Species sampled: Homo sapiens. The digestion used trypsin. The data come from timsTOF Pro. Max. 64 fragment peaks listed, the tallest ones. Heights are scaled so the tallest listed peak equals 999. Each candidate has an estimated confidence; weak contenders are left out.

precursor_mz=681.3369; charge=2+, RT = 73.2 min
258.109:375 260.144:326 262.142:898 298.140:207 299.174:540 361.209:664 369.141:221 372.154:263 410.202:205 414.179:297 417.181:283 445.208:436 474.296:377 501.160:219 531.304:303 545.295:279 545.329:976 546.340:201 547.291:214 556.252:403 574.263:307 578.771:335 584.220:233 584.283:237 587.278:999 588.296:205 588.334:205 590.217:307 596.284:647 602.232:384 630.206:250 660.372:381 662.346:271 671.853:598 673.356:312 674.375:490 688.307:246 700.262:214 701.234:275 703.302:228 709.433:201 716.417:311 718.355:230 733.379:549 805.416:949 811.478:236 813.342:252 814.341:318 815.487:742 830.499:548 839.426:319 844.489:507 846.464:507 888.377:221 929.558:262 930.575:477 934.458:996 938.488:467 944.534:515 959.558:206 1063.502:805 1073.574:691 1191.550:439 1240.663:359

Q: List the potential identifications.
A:
1. GIQEEMEALVKD, 99%

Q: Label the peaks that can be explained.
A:
  262.142 y2
  361.209 y3
  474.296 y4
  545.329 y5
  674.375 y6
  805.416 y7
  934.458 y8
  1063.502 y9
  1191.550 y10
  596.284 y10^2
  299.174 b3
  688.307 b6
  888.377 b8
  587.278 y10-H2O^2
  410.202 b4-H2O